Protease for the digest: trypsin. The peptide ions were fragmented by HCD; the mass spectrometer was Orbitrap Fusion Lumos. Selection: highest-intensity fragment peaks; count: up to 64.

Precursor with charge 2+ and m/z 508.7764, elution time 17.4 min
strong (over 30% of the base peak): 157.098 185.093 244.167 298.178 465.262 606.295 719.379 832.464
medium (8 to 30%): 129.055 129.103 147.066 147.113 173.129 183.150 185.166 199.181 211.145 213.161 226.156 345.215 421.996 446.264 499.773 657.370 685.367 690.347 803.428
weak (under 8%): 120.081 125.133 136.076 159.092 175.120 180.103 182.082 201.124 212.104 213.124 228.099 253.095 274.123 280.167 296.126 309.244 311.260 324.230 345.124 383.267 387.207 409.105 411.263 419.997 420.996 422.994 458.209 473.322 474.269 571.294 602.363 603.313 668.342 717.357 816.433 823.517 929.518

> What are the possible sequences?
SPLIC[Carbamidomethyl]TTPK (99%)

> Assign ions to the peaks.
129.103 y1-H2O
147.113 y1
157.098 a2
183.150 int. PL-CO
185.093 b2
211.145 int. PL
226.156 y2-H2O
244.167 y2
274.123 int. IC[Carbamidomethyl]
280.167 b3-H2O
298.178 b3
324.230 int. PLI
345.215 y3
383.267 a4
387.207 int. LIC[Carbamidomethyl]
411.263 b4
446.264 y4
465.262 y8(2+)
499.773 precursor-H2O(2+)
571.294 b5
606.295 y5
719.379 y6
832.464 y7
929.518 y8